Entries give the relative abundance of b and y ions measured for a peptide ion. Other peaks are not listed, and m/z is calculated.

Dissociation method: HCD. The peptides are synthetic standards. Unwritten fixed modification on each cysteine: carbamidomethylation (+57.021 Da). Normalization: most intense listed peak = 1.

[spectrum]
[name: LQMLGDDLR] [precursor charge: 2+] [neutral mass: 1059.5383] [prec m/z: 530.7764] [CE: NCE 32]
     mass Abundance assignment
=============================
  819.403      1.00        y7
  242.150      0.59        b2
  575.278      0.42        y5
  688.362      0.39        y6
  288.203      0.20        y2
  175.119      0.13        y1
  373.190      0.11        b3
  403.230      0.11        y3
  518.257      0.05        y4
  344.685      0.02      y6^2
  486.274      0.01        b4
  474.234      0.01      y8^2

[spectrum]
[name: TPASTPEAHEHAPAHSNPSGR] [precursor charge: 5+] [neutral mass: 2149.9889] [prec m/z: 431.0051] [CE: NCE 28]
     mass Abundance assignment
=============================
  413.202      1.00      y8^2
  416.225      0.31        y4
  461.728      0.28      y9^2
  565.265      0.28     y16^3
  489.899      0.17     y14^3
  208.616      0.12      y4^2
  617.300      0.11        y6
  466.220      0.11     y13^3
  497.247      0.09     y10^2
  199.108      0.09        b2
  532.914      0.09     y15^3
  377.683      0.09      y7^2
  530.268      0.06        y5
  565.776      0.06     y11^2
  357.177      0.06        b4
  541.250      0.06     b16^3
  319.172      0.06        y3
  512.239      0.06     b15^3
  466.553      0.05     b14^3
  270.145      0.05        b3
  579.762      0.04     b11^2
  734.345      0.04     y14^2
  458.225      0.04        b5
  308.155      0.04      y9^3
  598.947      0.03     y17^3
  627.958      0.03     y18^3
  922.449      0.03        y9
  386.844      0.03     b11^3
  232.140      0.02        y2
  377.520      0.02     y11^3
  331.834      0.02     y10^3

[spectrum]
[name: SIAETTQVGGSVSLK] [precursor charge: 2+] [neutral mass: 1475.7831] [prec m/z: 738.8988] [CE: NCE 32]
     mass Abundance assignment
=============================
  647.372      1.00        y7
  201.123      0.62        b2
  746.441      0.56        y8
 1076.595      0.53       y11
  975.547      0.49       y10
 1276.674      0.37       y13
  272.160      0.33        b3
  347.229      0.27        y3
  874.499      0.27        y9
 1205.637      0.23       y12
  590.351      0.15        y6
  401.203      0.11        b4
  147.113      0.09        y1
  533.329      0.09        y5
  446.297      0.08        y4
  260.197      0.07        y2
  502.251      0.06        b5
  603.298      0.03        b6
  830.425      0.02        b8
  731.357      0.02        b7
  488.277      0.01     y10^2
  437.753      0.01      y9^2

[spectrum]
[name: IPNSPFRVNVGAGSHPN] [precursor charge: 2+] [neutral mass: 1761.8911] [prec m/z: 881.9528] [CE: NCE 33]
     mass Abundance assignment
=============================
  230.114      1.00        y2
  767.400      0.40     b15^2
 1396.733      0.38       b14
  825.411      0.28     y16^2
 1533.792      0.27       b15
  133.061      0.16        y1
 1309.701      0.12       b13
 1124.621      0.09       b10
 1181.643      0.07       b11
  367.172      0.07        y3
 1025.553      0.07        b9
  511.226      0.07        y5
  738.353      0.07        y8
 1351.687      0.06       y13
  412.219      0.05        b4
 1252.680      0.05       b12
  656.340      0.04        b6